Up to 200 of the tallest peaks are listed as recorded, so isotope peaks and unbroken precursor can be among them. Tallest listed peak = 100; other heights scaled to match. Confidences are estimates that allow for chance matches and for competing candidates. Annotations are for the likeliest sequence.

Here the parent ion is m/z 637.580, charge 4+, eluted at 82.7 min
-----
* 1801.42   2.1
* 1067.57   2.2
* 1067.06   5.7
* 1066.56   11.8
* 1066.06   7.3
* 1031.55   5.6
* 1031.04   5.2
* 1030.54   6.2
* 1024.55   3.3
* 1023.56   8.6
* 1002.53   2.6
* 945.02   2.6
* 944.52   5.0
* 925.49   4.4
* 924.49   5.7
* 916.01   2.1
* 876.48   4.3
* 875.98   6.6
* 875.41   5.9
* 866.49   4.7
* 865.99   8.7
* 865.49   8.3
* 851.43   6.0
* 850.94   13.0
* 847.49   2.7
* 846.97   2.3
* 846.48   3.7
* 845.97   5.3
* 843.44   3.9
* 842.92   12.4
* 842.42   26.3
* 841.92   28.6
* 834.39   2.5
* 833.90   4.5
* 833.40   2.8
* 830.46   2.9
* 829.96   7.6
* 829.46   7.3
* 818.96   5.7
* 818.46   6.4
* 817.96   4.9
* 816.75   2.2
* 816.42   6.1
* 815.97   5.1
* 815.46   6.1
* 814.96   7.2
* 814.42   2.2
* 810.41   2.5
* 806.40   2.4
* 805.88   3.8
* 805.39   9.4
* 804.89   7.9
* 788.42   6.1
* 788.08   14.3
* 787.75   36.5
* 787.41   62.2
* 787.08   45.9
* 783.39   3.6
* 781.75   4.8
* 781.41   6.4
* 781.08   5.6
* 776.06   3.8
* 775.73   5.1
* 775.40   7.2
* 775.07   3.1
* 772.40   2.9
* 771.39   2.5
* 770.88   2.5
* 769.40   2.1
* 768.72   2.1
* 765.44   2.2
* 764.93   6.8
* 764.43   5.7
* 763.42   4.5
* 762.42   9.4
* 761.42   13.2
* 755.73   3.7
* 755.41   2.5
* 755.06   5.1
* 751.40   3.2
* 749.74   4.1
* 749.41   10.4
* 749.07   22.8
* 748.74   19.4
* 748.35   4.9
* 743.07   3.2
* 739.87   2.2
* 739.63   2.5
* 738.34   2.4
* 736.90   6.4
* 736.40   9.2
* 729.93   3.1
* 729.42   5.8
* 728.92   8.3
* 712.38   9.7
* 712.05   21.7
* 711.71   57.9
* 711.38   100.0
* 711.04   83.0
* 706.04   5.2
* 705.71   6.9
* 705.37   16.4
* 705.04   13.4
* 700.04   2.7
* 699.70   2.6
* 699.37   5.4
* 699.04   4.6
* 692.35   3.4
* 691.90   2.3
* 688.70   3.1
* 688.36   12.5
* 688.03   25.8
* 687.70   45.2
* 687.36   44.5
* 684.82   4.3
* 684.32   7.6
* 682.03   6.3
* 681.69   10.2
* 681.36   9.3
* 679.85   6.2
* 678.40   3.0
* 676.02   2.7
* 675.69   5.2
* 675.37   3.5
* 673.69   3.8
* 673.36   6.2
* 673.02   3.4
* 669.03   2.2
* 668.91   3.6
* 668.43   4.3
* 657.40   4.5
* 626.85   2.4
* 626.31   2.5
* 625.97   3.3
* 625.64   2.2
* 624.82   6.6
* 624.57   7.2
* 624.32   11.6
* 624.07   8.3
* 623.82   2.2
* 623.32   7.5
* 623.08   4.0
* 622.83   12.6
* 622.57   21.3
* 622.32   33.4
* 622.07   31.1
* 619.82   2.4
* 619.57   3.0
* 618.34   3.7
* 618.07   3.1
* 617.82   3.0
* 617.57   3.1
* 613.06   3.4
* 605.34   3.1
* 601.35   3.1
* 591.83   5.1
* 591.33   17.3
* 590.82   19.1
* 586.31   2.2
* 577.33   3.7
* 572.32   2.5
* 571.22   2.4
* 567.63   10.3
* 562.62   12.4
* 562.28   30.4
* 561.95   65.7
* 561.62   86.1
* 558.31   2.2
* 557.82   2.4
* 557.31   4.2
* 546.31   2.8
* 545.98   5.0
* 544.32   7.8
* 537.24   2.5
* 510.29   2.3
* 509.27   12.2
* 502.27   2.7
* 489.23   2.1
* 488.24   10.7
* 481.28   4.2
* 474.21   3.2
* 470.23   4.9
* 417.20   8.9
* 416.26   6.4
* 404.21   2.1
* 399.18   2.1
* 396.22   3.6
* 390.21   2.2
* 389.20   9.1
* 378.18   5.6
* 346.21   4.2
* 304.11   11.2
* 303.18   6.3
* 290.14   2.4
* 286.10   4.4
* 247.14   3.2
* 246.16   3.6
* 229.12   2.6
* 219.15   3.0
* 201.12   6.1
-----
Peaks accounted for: 572.32 is y10^2, 678.40 is y12^2 +VL, 728.92 is y13^2 +T, 764.43 is y14^2 +A, 814.96 is y15^2 +T, 865.49 is y16^2 +T, 577.33 is y16^3, 916.01 is y17^2 +T, 944.52 is y18^2 +G, 1030.54 is y20^2 +GD, 687.36 is y20^3, 1066.06 is y21^2 +A, 711.04 is y21^3, 748.74 is y22^3 +I, 787.08 is y23^3 +D, 304.11 is b3 +TSD, 417.20 is b4 +I, 488.24 is b5 +A, 286.10 is b3-H2O, 399.18 is b4-H2O, 470.23 is b5-H2O, 389.20 is a4, 390.21 is a4 M+1, 489.23 is b5 M+1, 687.70 is y20^3 M+1, 688.03 is y20^3 M+2, 688.36 is y20^3 M+3, 711.38 is y21^3 M+1, 711.71 is y21^3 M+2, 712.05 is y21^3 M+3, 729.42 is y13^2 M+1, 749.07 is y22^3 M+1, 764.93 is y14^2 M+1, 765.44 is y14^2 M+2, 787.41 is y23^3 M+1, 787.75 is y23^3 M+2, 788.08 is y23^3 M+3, 815.46 is y15^2 M+1, 815.97 is y15^2 M+2, 865.99 is y16^2 M+1, 866.49 is y16^2 M+2, 945.02 is y18^2 M+1, 1031.04 is y20^2 M+1, 1031.55 is y20^2 M+2, 1066.56 is y21^2 M+1, 1067.06 is y21^2 M+2, 1067.57 is y21^2 M+3
Proposed peptide: TSDIAGDGTTTATVLAHAIYREGVK, 90%
Modifications: none | Chemical formula: C109H179N31O39 | Theoretical neutral mass: 2546.2976 Da | Intensity explained: 42% | Bonds covered: 12 of 24 | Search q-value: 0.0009 | Residues whose order the peaks leave open: T1-S2, G6-D7, V14-L15, A16-K25

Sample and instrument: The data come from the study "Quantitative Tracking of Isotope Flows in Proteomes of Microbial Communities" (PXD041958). The sample: organism: acid mine drainage microbial community; material: biofilm; time: time point 0; setting: laboratory bioreactor, 40 °C, aerobic. Proteins were subjected to digestion with trypsin. Peptides were fragmented with CID and the spectra were recorded on LTQ Orbitrap Velos.